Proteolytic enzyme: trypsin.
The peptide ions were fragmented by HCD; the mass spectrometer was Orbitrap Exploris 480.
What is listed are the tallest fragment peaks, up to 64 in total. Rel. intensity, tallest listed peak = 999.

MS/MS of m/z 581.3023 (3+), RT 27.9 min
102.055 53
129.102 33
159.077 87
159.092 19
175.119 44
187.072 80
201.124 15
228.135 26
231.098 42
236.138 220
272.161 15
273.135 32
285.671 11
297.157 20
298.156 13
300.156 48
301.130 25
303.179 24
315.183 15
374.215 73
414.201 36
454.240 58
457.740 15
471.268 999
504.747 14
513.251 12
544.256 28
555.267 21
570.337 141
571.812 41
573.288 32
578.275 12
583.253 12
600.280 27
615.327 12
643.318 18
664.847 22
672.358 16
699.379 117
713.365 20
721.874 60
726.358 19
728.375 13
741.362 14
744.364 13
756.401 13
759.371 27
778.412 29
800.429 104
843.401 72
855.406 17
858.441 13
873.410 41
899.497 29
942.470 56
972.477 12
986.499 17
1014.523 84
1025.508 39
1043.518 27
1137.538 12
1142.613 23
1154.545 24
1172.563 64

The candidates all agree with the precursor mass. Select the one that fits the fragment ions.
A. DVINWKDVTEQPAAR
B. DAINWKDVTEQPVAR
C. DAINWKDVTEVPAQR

Candidate C. Tally of matched b and y ions: 4 for A, 21 for B and 25 for C.

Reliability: very strong
Explained peaks: 102.055 -> imm. E, 159.077 -> a2, 159.092 -> imm. W, 175.119 -> y1, 187.072 -> b2, 201.124 -> internal VT, 228.135 -> internal IN, 231.098 -> internal TE, 236.138 -> y4 2+, 272.161 -> a3, 273.135 -> internal NW-CO, 285.671 -> y5 2+, 297.157 -> internal PAQ, 300.156 -> b3, 301.130 -> internal NW, 303.179 -> y2, 315.183 -> internal WK, 374.215 -> y3, 414.201 -> b4, 454.240 -> y4-NH3, 471.268 -> y4, 544.256 -> internal NWKD, 570.337 -> y5, 571.812 -> y10 2+, 578.275 -> b10-NH3 2+, 583.253 -> b5-NH3, 600.280 -> b5, 664.847 -> y11 2+, 699.379 -> y6, 713.365 -> y12-NH3 2+, 721.874 -> y12 2+, 728.375 -> b6, 778.412 -> y13 2+, 800.429 -> y7, 843.401 -> b7, 899.497 -> y8, 942.470 -> b8, 1014.523 -> y9, 1025.508 -> b9-H2O, 1043.518 -> b9, 1142.613 -> y10, 1154.545 -> b10-H2O, 1172.563 -> b10